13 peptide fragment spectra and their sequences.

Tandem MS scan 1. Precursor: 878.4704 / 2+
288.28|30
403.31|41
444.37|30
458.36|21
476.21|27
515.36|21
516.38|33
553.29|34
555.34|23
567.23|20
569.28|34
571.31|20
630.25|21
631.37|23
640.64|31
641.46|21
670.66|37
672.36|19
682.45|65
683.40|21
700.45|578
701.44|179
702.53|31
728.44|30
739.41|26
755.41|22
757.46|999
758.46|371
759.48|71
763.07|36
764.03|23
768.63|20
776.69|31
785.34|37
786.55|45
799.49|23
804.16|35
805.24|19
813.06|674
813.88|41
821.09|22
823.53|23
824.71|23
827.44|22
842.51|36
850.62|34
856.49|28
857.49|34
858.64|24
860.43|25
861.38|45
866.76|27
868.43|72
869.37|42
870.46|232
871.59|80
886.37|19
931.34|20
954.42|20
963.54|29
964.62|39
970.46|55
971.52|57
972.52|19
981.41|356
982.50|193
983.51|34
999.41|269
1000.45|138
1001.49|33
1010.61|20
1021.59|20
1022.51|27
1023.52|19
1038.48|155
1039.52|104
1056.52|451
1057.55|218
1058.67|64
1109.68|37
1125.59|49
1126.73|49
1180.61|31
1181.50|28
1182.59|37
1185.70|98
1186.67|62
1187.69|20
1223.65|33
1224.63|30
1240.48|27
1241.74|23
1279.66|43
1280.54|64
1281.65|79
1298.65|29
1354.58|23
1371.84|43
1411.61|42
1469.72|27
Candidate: GTIDALEWIGPSLDLR
Assignment confidence: firm
Labelled peaks:
288.28  y(2)
403.31  y(3)
458.36  b(5)
516.38  y(4)
553.29  b(6)-H2O
571.31  b(6)
672.36  a(7)
700.45  y(6) or b(7)
739.41  y(7)-H2O
757.46  y(7)
758.46  y(7) 13C
868.43  b(8)-H2O
869.37  b(8)-H2O 13C
870.46  y(8)
871.59  y(8) 13C
886.37  b(8)
981.41  b(9)-H2O
982.50  b(9)-H2O 13C
999.41  b(9)
1000.45  b(9) 13C
1038.48  b(10)-H2O
1039.52  b(10)-H2O 13C
1056.52  y(9) or b(10)
1185.70  y(10)
1186.67  y(10) 13C
1240.48  b(12)
1281.65  y(11)-NH3
1298.65  y(11)

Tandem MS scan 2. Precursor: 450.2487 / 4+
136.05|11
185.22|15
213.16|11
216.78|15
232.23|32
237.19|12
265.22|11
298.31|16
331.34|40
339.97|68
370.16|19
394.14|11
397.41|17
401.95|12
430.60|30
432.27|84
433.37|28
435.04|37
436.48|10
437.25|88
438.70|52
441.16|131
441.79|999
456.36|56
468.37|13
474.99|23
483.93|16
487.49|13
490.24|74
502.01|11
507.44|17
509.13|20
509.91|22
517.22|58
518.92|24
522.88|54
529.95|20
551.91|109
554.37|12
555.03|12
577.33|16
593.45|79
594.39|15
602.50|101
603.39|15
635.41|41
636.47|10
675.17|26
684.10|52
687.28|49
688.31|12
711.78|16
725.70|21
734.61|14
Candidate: KTEIYKPLETYTVGR
Assignment confidence: firm
Labelled peaks:
232.23  y(2)
432.27  y(4)
433.37  y(4) 13C
437.25  y(11)-H2O+++
551.91  b(9)++
602.50  b(10)++
635.41  b(5)
636.47  b(5) 13C
684.10  b(11)++

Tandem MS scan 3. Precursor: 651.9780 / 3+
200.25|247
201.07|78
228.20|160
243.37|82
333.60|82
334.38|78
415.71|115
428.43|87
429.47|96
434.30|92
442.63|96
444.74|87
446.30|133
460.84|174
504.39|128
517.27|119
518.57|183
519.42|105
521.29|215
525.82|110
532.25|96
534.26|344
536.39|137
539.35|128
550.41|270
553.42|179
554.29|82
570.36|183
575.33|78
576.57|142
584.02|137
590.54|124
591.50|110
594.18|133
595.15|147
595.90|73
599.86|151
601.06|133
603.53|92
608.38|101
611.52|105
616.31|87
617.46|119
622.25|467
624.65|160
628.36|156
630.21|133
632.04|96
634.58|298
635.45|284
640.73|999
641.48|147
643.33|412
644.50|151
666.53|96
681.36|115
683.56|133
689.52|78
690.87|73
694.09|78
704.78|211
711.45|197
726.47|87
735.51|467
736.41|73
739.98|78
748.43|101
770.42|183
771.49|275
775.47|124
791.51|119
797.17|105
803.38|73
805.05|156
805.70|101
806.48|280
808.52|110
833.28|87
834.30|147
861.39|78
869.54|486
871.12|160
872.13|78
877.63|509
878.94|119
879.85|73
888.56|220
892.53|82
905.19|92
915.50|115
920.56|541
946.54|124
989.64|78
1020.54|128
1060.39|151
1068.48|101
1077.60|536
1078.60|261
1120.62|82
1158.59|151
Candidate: AEAGSMVELFNGNTSLGEK
Assignment confidence: good
Labelled peaks:
444.74  b(9)++
446.30  y(4)
518.57  b(10)++
575.33  b(11)++
590.54  y(11)++
616.31  y(6)-H2O
711.45  b(14)++
748.43  y(7)
775.47  b(8)
877.63  y(17)++

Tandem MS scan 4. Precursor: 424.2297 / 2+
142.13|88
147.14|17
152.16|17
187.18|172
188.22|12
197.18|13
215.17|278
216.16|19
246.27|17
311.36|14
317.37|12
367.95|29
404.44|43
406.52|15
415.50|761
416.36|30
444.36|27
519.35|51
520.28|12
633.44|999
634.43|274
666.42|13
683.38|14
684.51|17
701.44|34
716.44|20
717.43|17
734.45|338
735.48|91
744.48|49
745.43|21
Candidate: ITNDSAVK
Assignment confidence: firm
Labelled peaks:
187.18  a(2)
215.17  b(2)
246.27  y(2)
367.95  y(7)++
404.44  y(4)
415.50  prec-H2O++
444.36  b(4)
519.35  y(5)
520.28  y(5) 13C
633.44  y(6)
634.43  y(6) 13C
701.44  b(7)
716.44  y(7)-H2O
734.45  y(7)
735.48  y(7) 13C

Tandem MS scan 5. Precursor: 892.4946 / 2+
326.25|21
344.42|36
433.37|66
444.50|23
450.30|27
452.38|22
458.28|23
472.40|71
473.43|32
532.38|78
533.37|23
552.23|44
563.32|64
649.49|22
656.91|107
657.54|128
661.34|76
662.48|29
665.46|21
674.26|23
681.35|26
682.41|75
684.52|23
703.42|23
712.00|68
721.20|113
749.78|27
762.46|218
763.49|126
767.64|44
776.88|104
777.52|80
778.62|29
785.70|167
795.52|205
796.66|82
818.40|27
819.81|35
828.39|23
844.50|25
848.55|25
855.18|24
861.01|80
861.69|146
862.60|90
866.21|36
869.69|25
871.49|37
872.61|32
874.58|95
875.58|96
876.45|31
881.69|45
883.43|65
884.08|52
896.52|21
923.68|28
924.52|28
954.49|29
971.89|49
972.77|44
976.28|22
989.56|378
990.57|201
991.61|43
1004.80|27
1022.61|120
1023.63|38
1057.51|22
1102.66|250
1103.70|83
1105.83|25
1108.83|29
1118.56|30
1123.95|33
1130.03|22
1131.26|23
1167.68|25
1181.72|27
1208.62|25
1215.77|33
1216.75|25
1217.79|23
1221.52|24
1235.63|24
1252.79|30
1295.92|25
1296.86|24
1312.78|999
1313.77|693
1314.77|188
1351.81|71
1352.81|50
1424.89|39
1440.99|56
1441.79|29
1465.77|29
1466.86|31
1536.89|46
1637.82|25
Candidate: TLEQPIIQVTEVNATK
Assignment confidence: firm
Labelled peaks:
326.25  b(3)-H2O
433.37  y(4)
472.40  b(4)
532.38  y(5)
533.37  y(5) 13C
552.23  b(5)-NH3
656.91  y(12)++
661.34  y(6)
662.48  y(6) 13C
665.46  b(6)-NH3
682.41  b(6)
721.20  y(13)++
762.46  y(7)
763.49  y(7) 13C
777.52  b(7)-H2O
785.70  y(14)++
795.52  b(7)
796.66  b(7) 13C
844.50  y(8)-NH3
861.69  y(8)
862.60  y(8) 13C
923.68  b(8)
989.56  y(9)
990.57  y(9) 13C
1022.61  b(9)
1023.63  b(9) 13C
1102.66  y(10)
1103.70  y(10) 13C
1215.77  y(11)
1216.75  y(11) 13C
1235.63  b(11)-NH3
1252.79  b(11)
1312.78  y(12)
1313.77  y(12) 13C
1351.81  b(12)
1352.81  b(12) 13C
1465.77  b(13)
1466.86  b(13) 13C
1536.89  b(14)
1637.82  b(15)

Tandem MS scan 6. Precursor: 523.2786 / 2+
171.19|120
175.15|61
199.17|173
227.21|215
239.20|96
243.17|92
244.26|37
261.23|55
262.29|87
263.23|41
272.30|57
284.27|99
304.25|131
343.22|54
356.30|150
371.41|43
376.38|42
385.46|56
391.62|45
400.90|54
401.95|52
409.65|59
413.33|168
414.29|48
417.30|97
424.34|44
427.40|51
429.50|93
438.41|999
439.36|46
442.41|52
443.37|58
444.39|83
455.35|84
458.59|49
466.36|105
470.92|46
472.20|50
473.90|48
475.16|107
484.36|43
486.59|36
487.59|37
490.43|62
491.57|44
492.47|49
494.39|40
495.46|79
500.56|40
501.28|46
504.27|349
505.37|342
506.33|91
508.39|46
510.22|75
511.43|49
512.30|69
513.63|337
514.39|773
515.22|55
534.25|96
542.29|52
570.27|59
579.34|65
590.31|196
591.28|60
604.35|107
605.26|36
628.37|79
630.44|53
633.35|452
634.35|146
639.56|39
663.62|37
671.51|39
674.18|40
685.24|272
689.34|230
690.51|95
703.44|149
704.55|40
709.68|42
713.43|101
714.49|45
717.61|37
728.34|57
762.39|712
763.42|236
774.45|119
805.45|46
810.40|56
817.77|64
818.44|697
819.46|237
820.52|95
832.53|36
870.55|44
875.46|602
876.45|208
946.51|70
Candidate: VAIEESIER
Assignment confidence: firm
Labelled peaks:
171.19  b(2)
175.15  y(1)
284.27  b(3)
304.25  y(2)
413.33  b(4)
414.29  b(4) 13C
417.30  y(3)
438.41  y(7)++
504.27  y(4)
514.39  prec-H2O++
542.29  b(5)
633.35  y(5)
634.35  y(5) 13C
762.39  y(6)
763.42  y(6) 13C
875.46  y(7)
876.45  y(7) 13C
946.51  y(8)

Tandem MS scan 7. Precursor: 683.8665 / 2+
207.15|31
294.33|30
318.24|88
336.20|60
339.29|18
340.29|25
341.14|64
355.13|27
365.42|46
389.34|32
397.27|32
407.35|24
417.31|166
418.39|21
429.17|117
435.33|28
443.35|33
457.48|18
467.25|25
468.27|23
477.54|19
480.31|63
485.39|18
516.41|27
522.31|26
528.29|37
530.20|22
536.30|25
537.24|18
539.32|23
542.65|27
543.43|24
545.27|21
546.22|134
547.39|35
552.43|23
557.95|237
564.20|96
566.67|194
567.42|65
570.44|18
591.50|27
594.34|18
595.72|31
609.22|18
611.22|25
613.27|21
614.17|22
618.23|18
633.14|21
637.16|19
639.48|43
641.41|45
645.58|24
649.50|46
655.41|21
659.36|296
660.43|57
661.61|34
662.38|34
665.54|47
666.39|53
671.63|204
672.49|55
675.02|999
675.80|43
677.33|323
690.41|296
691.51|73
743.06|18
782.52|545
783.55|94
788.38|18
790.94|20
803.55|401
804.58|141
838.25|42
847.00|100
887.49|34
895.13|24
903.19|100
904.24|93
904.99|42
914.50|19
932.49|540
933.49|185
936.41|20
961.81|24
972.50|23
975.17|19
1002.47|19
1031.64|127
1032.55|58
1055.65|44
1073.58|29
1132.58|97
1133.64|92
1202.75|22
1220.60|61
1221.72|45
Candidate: SFTVELPIDAFK
Assignment confidence: firm
Labelled peaks:
207.15  a(2)
318.24  b(3)-H2O
336.20  b(3)
417.31  b(4)-H2O
418.39  b(4)-H2O 13C
435.33  b(4)
480.31  y(4)
536.30  a(5)
546.22  b(5)-H2O
547.39  b(5)-H2O 13C
557.95  y(10)-H2O++
564.20  b(5)
566.67  y(10)++
659.36  b(6)-H2O
660.43  b(6)-H2O 13C
675.02  prec-H2O++
677.33  b(6)
690.41  y(6)
691.51  y(6) 13C
803.55  y(7)
804.58  y(7) 13C
887.49  b(8)
914.50  y(8)-H2O
932.49  y(8)
933.49  y(8) 13C
1002.47  b(9)
1031.64  y(9)
1032.55  y(9) 13C
1073.58  b(10)
1132.58  y(10)
1220.60  b(11)
1221.72  b(11) 13C

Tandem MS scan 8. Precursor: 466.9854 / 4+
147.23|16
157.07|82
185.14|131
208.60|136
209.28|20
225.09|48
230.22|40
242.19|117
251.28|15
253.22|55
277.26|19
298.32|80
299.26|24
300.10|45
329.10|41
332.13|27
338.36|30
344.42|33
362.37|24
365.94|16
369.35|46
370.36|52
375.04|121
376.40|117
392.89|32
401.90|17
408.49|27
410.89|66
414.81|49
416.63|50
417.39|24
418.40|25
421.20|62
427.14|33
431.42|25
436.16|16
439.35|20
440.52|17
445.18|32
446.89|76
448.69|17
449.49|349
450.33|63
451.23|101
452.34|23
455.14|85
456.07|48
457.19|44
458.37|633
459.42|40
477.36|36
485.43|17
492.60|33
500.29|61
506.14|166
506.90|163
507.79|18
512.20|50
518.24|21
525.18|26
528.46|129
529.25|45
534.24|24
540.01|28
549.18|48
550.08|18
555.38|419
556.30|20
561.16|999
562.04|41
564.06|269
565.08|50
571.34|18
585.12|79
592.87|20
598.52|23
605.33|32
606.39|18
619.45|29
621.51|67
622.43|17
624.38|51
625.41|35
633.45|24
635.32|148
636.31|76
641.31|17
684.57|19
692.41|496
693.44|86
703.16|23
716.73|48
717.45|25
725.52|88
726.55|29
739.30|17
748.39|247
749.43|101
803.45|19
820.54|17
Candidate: ALM[Oxidation]EYDNDLRPDLRK
Assignment confidence: firm
Labelled peaks:
157.07  a(2)
185.14  b(2)
208.60  y(3)++
332.13  b(3)
376.40  y(9)+++
449.49  y(7)++
561.16  y(13)+++
564.06  y(9)++
624.38  b(5)
725.52  b(12)++

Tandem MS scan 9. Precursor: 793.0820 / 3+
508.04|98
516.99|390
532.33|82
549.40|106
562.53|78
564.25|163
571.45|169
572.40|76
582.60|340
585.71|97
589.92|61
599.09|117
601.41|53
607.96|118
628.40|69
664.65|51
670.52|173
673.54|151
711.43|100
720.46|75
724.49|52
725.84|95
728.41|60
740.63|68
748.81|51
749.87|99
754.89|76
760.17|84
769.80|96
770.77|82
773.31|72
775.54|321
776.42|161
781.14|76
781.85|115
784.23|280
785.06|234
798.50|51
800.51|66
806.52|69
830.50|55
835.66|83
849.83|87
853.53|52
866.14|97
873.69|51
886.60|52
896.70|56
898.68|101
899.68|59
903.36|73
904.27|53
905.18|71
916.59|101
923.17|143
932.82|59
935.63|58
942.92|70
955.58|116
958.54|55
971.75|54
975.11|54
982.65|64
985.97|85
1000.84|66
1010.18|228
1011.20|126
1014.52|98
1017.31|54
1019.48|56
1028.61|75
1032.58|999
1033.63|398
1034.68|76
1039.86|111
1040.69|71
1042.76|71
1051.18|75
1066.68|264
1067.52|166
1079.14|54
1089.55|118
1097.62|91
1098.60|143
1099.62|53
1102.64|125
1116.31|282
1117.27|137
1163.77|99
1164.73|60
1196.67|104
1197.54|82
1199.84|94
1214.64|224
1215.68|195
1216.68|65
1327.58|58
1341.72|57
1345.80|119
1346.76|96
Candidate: SIVDGVNLTESVMPESFNVLVK
Assignment confidence: firm
Labelled peaks:
516.99  y(9)++
571.45  b(6)
582.60  y(10)++
599.09  b(12)-H2O++
607.96  b(12)++
673.54  b(13)++
798.50  b(8)
806.52  y(7)
935.63  y(8)
1010.18  b(19)++
1028.61  b(10)
1032.58  y(9)
1033.63  y(9) 13C
1039.86  y(19)++
1066.68  b(20)++
1089.55  y(20)++
1116.31  b(21)++
1163.77  y(10)
1164.73  y(10) 13C
1214.64  b(12)
1215.68  b(12) 13C
1345.80  b(13)
1346.76  b(13) 13C

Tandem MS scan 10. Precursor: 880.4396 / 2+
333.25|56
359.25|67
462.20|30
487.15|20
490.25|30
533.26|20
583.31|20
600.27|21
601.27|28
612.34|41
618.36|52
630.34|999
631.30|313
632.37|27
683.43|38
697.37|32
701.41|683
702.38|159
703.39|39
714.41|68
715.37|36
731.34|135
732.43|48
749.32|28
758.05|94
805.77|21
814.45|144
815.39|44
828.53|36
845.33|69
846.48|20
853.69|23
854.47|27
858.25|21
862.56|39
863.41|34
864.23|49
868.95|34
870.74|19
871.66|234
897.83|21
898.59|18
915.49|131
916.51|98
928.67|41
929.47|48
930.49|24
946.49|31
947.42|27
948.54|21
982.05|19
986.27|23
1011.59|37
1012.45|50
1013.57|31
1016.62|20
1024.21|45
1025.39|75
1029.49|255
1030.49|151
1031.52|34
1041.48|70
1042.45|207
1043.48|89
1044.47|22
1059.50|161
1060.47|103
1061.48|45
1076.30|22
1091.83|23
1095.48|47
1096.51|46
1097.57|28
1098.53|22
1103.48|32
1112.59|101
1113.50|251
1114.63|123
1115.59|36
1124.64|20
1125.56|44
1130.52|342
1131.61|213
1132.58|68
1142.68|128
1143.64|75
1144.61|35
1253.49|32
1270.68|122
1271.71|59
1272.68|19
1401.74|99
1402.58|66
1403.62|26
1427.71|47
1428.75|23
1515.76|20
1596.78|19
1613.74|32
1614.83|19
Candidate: MNIMQLNTLAPAEGEK
Assignment confidence: firm
Labelled peaks:
333.25  y(3)
359.25  b(3)
490.25  b(4)
533.26  y(5)
600.27  b(5)-H2O
601.27  b(5)-NH3
612.34  y(6)-H2O
618.36  b(5)
630.34  y(6)
631.30  y(6) 13C
683.43  y(7)-H2O
701.41  y(7)
702.38  y(7) 13C
714.41  b(6)-NH3
715.37  b(6)-NH3 13C
731.34  b(6)
732.43  b(6) 13C
758.05  y(14)++
814.45  y(8)
815.39  y(8) 13C
828.53  b(7)-NH3
845.33  b(7)
846.48  b(7) 13C
871.66  prec-H2O++
915.49  y(9)
916.51  y(9) 13C
929.47  b(8)-NH3
930.49  b(8)-NH3 13C
946.49  b(8)
1011.59  y(10)-H2O
1012.45  y(10)-NH3
1013.57  y(10)-NH3 13C
1029.49  y(10)
1030.49  y(10) 13C
1041.48  b(9)-H2O
1042.45  b(9)-NH3
1043.48  b(9)-NH3 13C
1059.50  b(9)
1060.47  b(9) 13C
1112.59  b(10)-H2O
1113.50  b(10)-NH3
1114.63  b(10)-NH3 13C
1124.64  y(11)-H2O
1125.56  y(11)-NH3
1130.52  b(10)
1131.61  b(10) 13C
1142.68  y(11)
1143.64  y(11) 13C
1270.68  y(12)
1271.71  y(12) 13C
1401.74  y(13)
1402.58  y(13) 13C
1427.71  b(13)
1428.75  b(13) 13C
1596.78  b(15)-NH3
1613.74  b(15)
1614.83  b(15) 13C

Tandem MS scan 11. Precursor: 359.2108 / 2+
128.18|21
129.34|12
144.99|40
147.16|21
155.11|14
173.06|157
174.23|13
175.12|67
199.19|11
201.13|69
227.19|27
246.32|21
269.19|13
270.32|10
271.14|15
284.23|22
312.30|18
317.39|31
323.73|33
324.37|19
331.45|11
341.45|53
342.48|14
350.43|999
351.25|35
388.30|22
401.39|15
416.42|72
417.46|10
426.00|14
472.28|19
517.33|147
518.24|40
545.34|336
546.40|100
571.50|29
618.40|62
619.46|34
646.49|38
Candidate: ATEVAVK
Assignment confidence: firm
Labelled peaks:
147.16  y(1)
173.06  b(2)
246.32  y(2)
284.23  b(3)-H2O
317.39  y(3)
350.43  prec-H2O++
416.42  y(4)
417.46  y(4) 13C
545.34  y(5)
546.40  y(5) 13C
571.50  b(6)
646.49  y(6)

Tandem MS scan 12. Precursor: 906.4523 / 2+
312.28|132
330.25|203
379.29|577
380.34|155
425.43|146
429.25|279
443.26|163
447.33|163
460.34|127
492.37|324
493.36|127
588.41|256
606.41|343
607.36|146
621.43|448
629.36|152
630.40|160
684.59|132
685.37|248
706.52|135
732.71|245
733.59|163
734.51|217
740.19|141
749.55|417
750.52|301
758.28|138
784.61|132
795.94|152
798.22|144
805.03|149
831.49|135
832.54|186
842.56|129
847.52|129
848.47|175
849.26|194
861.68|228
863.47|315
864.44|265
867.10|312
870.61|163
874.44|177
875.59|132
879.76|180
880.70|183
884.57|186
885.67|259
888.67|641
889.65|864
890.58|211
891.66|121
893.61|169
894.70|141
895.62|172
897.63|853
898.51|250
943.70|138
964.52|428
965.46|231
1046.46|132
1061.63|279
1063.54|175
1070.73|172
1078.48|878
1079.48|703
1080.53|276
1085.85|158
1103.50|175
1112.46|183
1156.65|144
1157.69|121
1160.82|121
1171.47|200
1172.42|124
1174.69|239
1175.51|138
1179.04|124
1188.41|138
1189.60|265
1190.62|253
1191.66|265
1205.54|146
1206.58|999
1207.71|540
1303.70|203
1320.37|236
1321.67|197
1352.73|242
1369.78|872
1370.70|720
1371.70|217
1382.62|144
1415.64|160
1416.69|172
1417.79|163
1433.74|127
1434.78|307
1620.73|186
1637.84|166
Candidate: LSEIYQNTNQELGFR
Assignment confidence: firm
Labelled peaks:
312.28  b(3)-H2O
330.25  b(3)
379.29  y(3)
380.34  y(3) 13C
443.26  b(4)
492.37  y(4)
493.36  y(4) 13C
588.41  b(5)-H2O
606.41  b(5)
607.36  b(5) 13C
621.43  y(5)
685.37  y(11)++
706.52  a(6)
734.51  b(6)
749.55  y(6)
831.49  b(7)-NH3
848.47  b(7)
863.47  y(7)
897.63  prec-H2O++
964.52  y(8)
965.46  y(8) 13C
1063.54  b(9)
1078.48  y(9)
1079.48  y(9) 13C
1174.69  b(10)-NH3
1175.51  b(10)-NH3 13C
1189.60  y(10)-NH3
1191.66  b(10)
1206.58  y(10)
1207.71  y(10) 13C
1303.70  b(11)-NH3
1352.73  y(11)-NH3
1369.78  y(11)
1370.70  y(11) 13C
1416.69  b(12)-NH3
1417.79  b(12)-NH3 13C
1433.74  b(12)
1637.84  b(14)

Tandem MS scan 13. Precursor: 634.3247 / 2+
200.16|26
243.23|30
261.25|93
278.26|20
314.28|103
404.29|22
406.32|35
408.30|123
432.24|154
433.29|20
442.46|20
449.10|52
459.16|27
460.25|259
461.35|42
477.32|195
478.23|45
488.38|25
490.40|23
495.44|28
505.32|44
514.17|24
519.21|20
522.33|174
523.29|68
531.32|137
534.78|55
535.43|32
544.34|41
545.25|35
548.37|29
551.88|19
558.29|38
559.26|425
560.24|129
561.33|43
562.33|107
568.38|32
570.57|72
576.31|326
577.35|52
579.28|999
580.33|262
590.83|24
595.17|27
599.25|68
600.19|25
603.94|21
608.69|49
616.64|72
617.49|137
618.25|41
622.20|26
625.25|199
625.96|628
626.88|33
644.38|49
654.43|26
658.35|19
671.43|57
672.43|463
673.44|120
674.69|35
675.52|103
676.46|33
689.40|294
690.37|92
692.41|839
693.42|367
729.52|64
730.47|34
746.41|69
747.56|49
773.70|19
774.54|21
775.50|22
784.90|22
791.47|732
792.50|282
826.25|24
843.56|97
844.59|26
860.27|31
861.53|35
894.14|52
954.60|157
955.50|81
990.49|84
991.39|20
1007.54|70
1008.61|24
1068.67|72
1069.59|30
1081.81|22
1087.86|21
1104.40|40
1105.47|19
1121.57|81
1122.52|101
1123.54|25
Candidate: AGANYVLGNFNK
Assignment confidence: firm
Labelled peaks:
200.16  b(3)
243.23  y(2)-H2O
261.25  y(2)
314.28  b(4)
408.30  y(3)
459.16  b(5)-H2O
460.25  b(5)-NH3
461.35  b(5)-NH3 13C
477.32  b(5)
478.23  b(5) 13C
505.32  y(4)-NH3
522.33  y(4)
523.29  y(4) 13C
548.37  a(6)
558.29  b(6)-H2O
559.26  b(6)-NH3
560.24  b(6)-NH3 13C
562.33  y(5)-NH3
576.31  b(6)
577.35  b(6) 13C
579.28  y(5)
580.33  y(5) 13C
625.25  prec-H2O++
671.43  b(7)-H2O
689.40  b(7)
690.37  b(7) 13C
692.41  y(6)
693.42  y(6) 13C
746.41  b(8)
774.54  y(7)-NH3
791.47  y(7)
792.50  y(7) 13C
954.60  y(8)
955.50  y(8) 13C
990.49  b(10)-NH3
991.39  b(10)-NH3 13C
1007.54  b(10)
1008.61  b(10) 13C
1068.67  y(9)
1069.59  y(9) 13C
1121.57  b(11)
1122.52  y(10)-NH3
1123.54  y(10)-NH3 13C

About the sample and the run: Species in the dataset: Bathymodiolus thermophilus and Bathymodiolus azoricus. Sample conditions: material: gill tissue. Cleaved with trypsin. The fragment scans are low resolution (about ±0.5 m/z).